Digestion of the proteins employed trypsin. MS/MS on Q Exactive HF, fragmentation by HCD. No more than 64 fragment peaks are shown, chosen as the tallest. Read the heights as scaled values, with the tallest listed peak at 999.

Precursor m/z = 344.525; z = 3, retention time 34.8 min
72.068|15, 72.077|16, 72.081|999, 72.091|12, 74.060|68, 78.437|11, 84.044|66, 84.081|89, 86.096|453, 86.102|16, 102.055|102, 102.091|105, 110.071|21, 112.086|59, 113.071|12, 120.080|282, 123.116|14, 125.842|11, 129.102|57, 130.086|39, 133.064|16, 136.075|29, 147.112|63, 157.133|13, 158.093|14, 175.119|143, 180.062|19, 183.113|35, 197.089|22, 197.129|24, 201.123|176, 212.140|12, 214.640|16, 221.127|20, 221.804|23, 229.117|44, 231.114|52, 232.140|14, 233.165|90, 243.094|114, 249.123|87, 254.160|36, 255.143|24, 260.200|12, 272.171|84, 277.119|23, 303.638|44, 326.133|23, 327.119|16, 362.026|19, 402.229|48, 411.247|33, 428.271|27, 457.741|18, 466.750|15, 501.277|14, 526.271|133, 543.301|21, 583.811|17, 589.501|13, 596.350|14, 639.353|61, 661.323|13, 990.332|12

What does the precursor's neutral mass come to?
Applying (m/z − 1.00728) × 3 yields 1030.553 Da.

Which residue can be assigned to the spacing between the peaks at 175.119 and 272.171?
Gap: 97.052 | Match: proline (P) | Residue mass: 97.053

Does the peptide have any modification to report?
No.

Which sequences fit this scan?
VEFIDRPR
Probability correct: 99%
Also possible: none

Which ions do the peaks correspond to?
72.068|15 none, 72.077|16 none, 72.081|999 imm V, 72.091|12 none, 74.060|68 none, 78.437|11 none, 84.044|66 imm E-H2O, 84.081|89 none, 86.096|453 imm L/I, 86.102|16 none, 102.055|102 imm E, 102.091|105 none, 110.071|21 none, 112.086|59 imm R-NH3, 113.071|12 none, 120.080|282 imm F, 123.116|14 none, 125.842|11 none, 129.102|57 none, 130.086|39 none, 133.064|16 none, 136.075|29 none, 147.112|63 none, 157.133|13 none, 158.093|14 y1-NH3, 175.119|143 y1, 180.062|19 none, 183.113|35 none, 197.089|22 none, 197.129|24 none, 201.123|176 a2, 212.140|12 none, 214.640|16 y3²⁺, 221.127|20 none, 221.804|23 none, 229.117|44 b2, 231.114|52 none, 232.140|14 none, 233.165|90 none, 243.094|114 none, 249.123|87 int. EF-CO, 254.160|36 y2-H2O, 255.143|24 y2-NH3, 260.200|12 none, 272.171|84 y2, 277.119|23 int. EF, 303.638|44 none, 326.133|23 none, 327.119|16 none, 362.026|19 none, 402.229|48 y6²⁺, 411.247|33 y3-NH3, 428.271|27 y3, 457.741|18 y7-H2O²⁺, 466.750|15 y7²⁺, 501.277|14 none, 526.271|133 y4-NH3, 543.301|21 y4, 583.811|17 none, 589.501|13 none, 596.350|14 none, 639.353|61 y5-NH3, 661.323|13 none, 990.332|12 none

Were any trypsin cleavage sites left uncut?
No site was missed.

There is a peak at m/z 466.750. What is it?
m/z 466.750 is y7²⁺: the last 7 residues (EFIDRPR), charge 2+.